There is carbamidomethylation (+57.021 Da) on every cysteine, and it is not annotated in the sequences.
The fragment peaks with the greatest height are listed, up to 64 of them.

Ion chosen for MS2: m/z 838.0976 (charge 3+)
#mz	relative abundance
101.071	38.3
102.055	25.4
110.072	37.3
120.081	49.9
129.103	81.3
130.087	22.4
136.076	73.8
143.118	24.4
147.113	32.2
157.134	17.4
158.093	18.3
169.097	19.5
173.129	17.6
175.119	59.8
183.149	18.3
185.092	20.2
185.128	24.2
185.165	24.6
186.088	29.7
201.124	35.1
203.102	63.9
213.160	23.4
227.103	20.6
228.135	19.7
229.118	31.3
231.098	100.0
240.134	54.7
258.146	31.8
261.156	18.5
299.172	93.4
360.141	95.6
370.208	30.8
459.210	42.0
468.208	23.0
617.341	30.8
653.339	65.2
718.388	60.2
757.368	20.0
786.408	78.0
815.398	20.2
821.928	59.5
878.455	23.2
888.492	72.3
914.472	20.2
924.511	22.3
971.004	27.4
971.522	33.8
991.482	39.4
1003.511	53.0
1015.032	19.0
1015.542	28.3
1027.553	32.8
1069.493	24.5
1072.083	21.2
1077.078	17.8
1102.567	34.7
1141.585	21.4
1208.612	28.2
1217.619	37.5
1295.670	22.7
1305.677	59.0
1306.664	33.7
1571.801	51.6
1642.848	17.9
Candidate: TEEVINAIAPEKDVDGLTSINAGR
Confidence in the match: 99%
Elemental formula: C106H178N30O40
Share of listed intensity explained: 64%
Residues whose order the peaks leave open: T1-E2, N6-A7, P10-K12, G16-L17, S19-G23
Assignments: 102.055 is Imm-E, 157.134 is AI-28 internal, 158.093 is y1-17, 169.097 is AP internal, 173.129 is SI-28 internal, 175.119 is y1, 185.128 is AI internal, 185.165 is VI-28 internal, 186.088 is NA internal, 201.124 is SI internal, 203.102 is a2, 213.160 is VI internal, 227.103 is PE internal, 228.135 is IN internal, 229.118 is EV internal, 231.098 is b2, 240.134 is EK-18 internal, 258.146 is EK internal, 299.172 is INA internal, 360.141 is b3, 370.208 is NAIA internal, 459.210 is b4, 617.341 is y6, 718.388 is y7, 757.368 is b7, 786.408 is y15^2, 821.928 is y16^2, 878.455 is y17^2, 888.492 is y9, 971.004 is y19^2, 1003.511 is y10, 1027.553 is y20^2, 1077.078 is y21^2, 1102.567 is y11, 1141.585 is y22^2, 1217.619 is y12, 1295.670 is b12, 1571.801 is y15, 1642.848 is y16

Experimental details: The sample comes from Homo sapiens. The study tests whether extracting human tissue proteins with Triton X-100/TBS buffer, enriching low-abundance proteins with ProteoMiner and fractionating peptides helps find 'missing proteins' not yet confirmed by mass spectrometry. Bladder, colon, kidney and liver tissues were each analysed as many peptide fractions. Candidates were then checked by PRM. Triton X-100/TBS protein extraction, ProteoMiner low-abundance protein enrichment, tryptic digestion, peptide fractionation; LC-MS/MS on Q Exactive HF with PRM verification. Sample conditions: material: liver tissue; method: LC-MS/MS, Q Exactive HF. Fragmentation method: HCD.